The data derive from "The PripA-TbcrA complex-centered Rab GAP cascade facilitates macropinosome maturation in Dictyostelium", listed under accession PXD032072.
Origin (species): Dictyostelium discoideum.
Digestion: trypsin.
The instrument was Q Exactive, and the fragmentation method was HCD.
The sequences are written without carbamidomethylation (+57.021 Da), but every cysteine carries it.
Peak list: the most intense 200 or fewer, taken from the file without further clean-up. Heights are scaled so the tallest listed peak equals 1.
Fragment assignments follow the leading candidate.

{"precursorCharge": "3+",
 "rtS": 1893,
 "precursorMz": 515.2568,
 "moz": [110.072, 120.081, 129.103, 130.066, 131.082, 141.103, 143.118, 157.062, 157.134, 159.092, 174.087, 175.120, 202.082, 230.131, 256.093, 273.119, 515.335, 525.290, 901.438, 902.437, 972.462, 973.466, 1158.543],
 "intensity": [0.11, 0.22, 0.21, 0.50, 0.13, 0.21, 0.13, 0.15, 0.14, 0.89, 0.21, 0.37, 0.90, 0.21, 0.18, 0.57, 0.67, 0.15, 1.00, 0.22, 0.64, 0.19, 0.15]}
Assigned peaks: 175.12 is y1 +R; 525.29 is y5; 901.44 is y9; 972.46 is y10 +A; 1158.54 is y11 +W; 202.08 is b2 +NS; 273.12 is b3 +A; 256.09 is b3-17; 174.09 is a2; 110.07 is immonium H; 159.09 is immonium W; 902.44 is y9 M+1; 973.47 is y10 M+1
Candidate: NSAIWASGTMGHGVR
Confidence: secure, 99%
Chemical formula: C65H102N22O20S
Theoretical neutral mass: 1542.7361 Da
Share of listed intensity explained: 69%
Cleavages seen: 7 of 14
Organism: Dictyostelium discoideum
Precursor neutral mass: 1542.749 Da